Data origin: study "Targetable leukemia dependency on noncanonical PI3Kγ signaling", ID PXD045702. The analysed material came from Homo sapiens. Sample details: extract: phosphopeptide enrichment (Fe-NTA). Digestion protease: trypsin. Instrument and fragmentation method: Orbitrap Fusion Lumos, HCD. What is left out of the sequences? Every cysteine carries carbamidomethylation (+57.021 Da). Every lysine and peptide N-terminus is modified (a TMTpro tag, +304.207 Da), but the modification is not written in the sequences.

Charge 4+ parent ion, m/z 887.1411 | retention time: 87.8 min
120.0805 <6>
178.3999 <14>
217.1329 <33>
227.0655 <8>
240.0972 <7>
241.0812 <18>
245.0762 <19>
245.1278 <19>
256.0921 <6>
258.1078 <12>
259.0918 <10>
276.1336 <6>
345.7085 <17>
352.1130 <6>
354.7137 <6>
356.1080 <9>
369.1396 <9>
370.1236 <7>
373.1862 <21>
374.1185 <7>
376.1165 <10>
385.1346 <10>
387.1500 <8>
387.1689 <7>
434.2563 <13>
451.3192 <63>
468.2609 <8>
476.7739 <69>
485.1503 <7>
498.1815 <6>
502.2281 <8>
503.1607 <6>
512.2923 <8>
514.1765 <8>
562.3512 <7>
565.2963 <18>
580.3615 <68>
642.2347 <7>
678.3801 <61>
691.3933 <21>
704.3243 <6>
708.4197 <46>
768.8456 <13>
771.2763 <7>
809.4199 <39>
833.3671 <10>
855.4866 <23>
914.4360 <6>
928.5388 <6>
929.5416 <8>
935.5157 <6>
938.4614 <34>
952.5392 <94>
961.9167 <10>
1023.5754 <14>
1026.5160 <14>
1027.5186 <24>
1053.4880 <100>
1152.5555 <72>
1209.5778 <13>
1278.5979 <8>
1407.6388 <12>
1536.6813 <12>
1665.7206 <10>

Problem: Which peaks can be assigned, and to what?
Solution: 451.3192 y1+ +K; 580.3615 y2+ +E; 708.4197 y3+ +Q; 354.7137 y3++; 855.4866 y4+ +F; 952.5392 y5+ +P; 476.7739 y5++; 1023.5754 y6+ +A; 512.2923 y6++; 434.2563 b1+ +E; 565.2963 b2+ +M; 678.3801 b3+ +L; 809.4199 b4+ +M; 938.4614 b5+ +E; 1053.4880 b6+ +D; 1152.5555 b7+ +V; 1209.5778 b8+ +G; 562.3512 y2-H2O+; 691.3933 y3-NH3+; 345.7085 y3-H2O++; 935.5157 y5-NH3+; 468.2609 y5-NH3++; 1278.5979 b9-H3PO4+; 1407.6388 b10-H3PO4+; 1536.6813 b11-H3PO4+; 1665.7206 b12-H3PO4+; 217.1329 int PF-CO; 227.0655 int ED-H2O; 240.0972 int EQ-H2O; 241.0812 int EE-H2O; 245.0762 int ED; 245.1278 int PF; 258.1078 int EQ; 259.0918 int EE; 276.1336 int FQ; 356.1080 int EED-H2O; 369.1396 int EEQ-H2O; 373.1862 int PFQ; 374.1185 int EED; 376.1165 int MED; 387.1500 int EEQ; 502.2281 int PFQE; 503.1607 int EEED; 120.0805 imm(F)

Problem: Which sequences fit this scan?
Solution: EMLMEDVGS(ph)EEEQEEEDEAPFQEK
Posterior probability: 0.99

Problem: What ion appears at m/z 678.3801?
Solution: You are looking at b3+ at m/z 678.3801, which corresponds to the first 3 residues (EML), charge 1+.